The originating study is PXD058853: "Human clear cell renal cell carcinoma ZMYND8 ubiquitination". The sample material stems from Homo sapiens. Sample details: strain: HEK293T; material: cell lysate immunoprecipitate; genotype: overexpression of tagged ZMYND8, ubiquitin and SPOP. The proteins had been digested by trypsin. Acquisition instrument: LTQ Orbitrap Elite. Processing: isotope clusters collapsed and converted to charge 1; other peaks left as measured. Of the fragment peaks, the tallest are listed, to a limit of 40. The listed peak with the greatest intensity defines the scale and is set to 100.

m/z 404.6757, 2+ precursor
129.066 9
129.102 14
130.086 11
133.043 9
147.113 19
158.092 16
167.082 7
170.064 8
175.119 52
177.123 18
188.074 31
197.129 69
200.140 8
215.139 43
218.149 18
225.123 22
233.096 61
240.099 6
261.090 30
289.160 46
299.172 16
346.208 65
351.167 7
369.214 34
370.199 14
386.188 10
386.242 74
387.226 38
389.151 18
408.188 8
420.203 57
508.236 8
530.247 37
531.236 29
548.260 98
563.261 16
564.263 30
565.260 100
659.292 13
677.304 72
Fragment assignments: y1 +R 175.119; y3 +GG 289.160; y4 +M 420.203; y5 +Q 548.260; y6 +E 677.304; b2 +ME 261.090; b3 +Q 389.151; y1-NH3 158.092; y5-NH3 531.236; y6-H2O 659.292; a2 233.096
Candidate: MEQMGGR (99%)
Mods: none | Theoretical neutral mass: 807.3367 Da | Precursor error: +0.1 ppm | Explained intensity: 40% | Cleavages seen: 5 of 6 | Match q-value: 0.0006 | From protein: RNA-binding protein EWS (EWSR1, Q01844) | Residues: 626-632 | Cleavage: one end was not made by the enzyme | Stretches of unproven order: none